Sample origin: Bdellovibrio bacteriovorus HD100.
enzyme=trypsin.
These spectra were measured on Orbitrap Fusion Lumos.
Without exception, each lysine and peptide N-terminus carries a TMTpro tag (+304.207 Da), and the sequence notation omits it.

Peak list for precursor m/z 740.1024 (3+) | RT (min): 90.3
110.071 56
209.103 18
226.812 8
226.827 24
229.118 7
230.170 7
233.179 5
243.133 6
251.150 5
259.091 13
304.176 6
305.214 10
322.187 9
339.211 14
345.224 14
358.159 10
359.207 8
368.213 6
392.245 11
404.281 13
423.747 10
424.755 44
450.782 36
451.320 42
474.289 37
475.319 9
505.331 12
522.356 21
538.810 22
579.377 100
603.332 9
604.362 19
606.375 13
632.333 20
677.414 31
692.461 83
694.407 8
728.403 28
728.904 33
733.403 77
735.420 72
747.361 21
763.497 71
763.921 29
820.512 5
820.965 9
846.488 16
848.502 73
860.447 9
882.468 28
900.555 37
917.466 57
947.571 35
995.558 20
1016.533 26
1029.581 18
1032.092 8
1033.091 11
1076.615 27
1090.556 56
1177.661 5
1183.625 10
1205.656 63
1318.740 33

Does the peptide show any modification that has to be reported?
The answer is no.

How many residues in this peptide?
15 residues.

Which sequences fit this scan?
SITELVEEIHALGAK
Confidence in the match: 99%

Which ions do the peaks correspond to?
imm(H)	110.071
internal HA	209.103
internal VE	229.118
internal EL	243.133
internal IH	251.150
internal EE	259.091
intact tag	305.214
internal IHA	322.187
internal VEE	358.159
b_1	392.245
y_6++	450.782
y_1	451.320
b_2	505.331
y_2	522.356
y_3	579.377
b_3	606.375
y_4	692.461
b_10++	728.403
b_10++ M+1	728.904
b_4	735.420
y_5	763.497
b_11++	763.921
a_5	820.512
b_5	848.502
y_6	900.555
b_6	947.571
b_7	1076.615
a_8	1177.661
b_8	1205.656
b_9	1318.740
Another precursor seems to contribute: VAEEIEDIVGIDATDAVR (3+), giving y_3 345.224, b_2 475.319, b_3 604.362, y_6 632.333, b_4 733.403, y_7 747.361, b_5 846.488, y_8 860.447, y_9 917.466, y_10 1016.533, b_7 1090.556